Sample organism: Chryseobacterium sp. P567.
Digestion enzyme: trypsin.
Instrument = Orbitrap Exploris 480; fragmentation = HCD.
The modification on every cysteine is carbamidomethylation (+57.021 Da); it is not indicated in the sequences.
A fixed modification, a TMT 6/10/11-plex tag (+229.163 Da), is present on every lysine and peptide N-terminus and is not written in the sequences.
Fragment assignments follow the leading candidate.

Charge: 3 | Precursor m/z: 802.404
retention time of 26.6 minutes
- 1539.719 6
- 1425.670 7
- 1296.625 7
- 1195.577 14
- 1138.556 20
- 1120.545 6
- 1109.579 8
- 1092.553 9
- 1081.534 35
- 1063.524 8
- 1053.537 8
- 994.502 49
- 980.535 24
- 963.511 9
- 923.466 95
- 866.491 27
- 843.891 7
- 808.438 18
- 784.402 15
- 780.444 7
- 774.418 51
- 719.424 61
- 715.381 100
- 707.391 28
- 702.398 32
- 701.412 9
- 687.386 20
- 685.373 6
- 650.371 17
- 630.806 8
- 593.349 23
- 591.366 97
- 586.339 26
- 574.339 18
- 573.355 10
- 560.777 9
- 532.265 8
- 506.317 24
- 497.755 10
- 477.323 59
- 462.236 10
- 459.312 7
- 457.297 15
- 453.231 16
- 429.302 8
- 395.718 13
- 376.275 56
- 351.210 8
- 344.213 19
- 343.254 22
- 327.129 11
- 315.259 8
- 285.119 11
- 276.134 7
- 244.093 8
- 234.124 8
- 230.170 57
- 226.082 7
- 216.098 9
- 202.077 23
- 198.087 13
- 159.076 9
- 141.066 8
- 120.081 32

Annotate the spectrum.
mz,ion
120.081,imm. F
141.066,int GT-H2O
159.076,int GT
198.087,int NT-H2O
216.098,int NT
226.082,int EN-H2O
230.170,whole tag
244.093,int EN
276.134,int FQ
315.259,a1
343.254,b1
351.210,y4-H2O^2+
376.275,y1
459.312,y2-H2O
477.323,y2
506.317,b2
573.355,y3-H2O
574.339,y3-NH3
591.366,y3
593.349,b3
650.371,b4
701.412,y4-H2O
702.398,y4-NH3
707.391,b5
719.424,y4
780.444,a6
808.438,b6
866.491,y5
923.466,b7
963.511,y6-NH3
980.535,y6
994.502,b8
1053.537,a9
1063.524,b9-H2O
1081.534,b9
1092.553,y7-NH3
1109.579,y7
1120.545,b10-H2O
1138.556,b10
1195.577,b11
1296.625,b12
1425.670,b13
1539.719,b14

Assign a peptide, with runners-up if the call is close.
#1 LYSGGTDASGGTENFQNTK [99%]